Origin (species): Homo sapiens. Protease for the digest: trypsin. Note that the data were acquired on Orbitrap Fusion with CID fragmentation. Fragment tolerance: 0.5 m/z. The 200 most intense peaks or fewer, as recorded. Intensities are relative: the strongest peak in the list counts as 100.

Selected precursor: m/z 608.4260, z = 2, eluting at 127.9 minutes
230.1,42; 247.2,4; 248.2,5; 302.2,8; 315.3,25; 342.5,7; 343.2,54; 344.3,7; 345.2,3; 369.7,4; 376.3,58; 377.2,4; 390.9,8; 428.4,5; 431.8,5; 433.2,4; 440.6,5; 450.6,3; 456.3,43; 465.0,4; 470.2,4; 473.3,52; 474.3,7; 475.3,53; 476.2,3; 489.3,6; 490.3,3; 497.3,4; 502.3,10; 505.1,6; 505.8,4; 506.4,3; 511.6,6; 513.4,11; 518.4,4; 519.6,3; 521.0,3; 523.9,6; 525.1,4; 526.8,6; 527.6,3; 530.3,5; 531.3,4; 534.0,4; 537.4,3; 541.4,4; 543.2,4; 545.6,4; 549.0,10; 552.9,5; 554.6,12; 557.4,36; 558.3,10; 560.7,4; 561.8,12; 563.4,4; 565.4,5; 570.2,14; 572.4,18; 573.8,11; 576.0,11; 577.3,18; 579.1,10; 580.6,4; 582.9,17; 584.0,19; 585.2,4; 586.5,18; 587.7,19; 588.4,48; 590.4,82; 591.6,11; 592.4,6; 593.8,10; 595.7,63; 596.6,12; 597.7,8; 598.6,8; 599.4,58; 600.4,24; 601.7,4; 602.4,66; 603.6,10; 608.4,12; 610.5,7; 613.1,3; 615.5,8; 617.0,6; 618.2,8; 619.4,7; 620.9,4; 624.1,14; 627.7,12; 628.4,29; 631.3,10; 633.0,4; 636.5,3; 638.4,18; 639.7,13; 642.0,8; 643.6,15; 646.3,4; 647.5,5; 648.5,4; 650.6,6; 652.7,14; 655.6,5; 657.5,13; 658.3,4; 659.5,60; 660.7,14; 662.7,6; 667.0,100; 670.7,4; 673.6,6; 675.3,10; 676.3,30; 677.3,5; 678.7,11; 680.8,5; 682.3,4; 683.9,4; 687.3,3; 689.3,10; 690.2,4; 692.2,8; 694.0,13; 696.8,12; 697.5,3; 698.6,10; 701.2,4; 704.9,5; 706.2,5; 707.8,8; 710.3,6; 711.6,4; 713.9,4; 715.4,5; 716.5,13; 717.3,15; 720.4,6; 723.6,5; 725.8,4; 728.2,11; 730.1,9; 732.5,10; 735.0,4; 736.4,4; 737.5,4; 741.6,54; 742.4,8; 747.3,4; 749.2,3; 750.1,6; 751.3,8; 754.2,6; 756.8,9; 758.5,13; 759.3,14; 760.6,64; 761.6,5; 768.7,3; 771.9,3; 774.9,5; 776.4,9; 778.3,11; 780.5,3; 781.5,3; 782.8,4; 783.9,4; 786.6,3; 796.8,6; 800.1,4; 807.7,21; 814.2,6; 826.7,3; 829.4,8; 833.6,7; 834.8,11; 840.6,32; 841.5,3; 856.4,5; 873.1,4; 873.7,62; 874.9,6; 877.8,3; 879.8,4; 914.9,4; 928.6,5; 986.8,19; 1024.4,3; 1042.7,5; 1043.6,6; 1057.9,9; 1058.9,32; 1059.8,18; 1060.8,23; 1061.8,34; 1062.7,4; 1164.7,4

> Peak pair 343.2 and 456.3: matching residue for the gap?
That is a gap of 113.1, so it matches leucine or isoleucine (L/I) (residue mass 113.1).

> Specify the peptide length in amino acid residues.
Number of residues: 7.

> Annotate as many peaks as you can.
760.6,y5
873.7,y6
659.5,y4
376.3,y1
599.4,p-18^2
343.2,b1
741.6,b5
475.3,y2
588.4,y3
456.3,b2
557.4,b3
840.6,b6
628.4,b4
315.3,a1
660.7,y4+i
558.3,b3+i
428.4,a2
761.6,y5+i
377.2,y1+i
476.2,y2+i
841.5,b6+i

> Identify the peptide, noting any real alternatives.
(+229.16)-LLTAIVK(+229.16)
Confidence: secure

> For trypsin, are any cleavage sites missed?
Zero missed sites.

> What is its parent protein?
AP-1 complex subunit beta-1 (AP1B1, Q10567), residues 484 to 490 (not unique: other genes encoding it, 1).